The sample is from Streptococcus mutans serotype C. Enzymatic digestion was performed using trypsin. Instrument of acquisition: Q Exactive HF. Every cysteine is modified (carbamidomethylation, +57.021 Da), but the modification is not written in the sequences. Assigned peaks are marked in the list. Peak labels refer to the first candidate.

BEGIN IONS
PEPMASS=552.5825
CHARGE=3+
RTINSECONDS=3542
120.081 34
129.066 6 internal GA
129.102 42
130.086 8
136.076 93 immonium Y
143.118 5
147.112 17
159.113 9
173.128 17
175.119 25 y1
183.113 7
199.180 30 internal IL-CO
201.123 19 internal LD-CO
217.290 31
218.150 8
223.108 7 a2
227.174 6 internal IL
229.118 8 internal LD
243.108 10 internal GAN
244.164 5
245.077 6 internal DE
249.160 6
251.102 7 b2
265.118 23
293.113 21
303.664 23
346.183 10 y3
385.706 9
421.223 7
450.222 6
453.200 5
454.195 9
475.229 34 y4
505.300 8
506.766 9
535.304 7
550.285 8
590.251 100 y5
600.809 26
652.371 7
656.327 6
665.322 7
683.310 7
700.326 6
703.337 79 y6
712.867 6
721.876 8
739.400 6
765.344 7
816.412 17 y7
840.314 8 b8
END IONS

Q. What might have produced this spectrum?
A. YSESMGANILDENGR [0.99]

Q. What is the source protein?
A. Proline--tRNA ligase (proS, Q8DSJ9), residues 455 to 469.

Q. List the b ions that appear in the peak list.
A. b2 and b8.

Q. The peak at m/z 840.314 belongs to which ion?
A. m/z 840.314 = b8; the first 8 residues (YSESMGAN), charge 1+.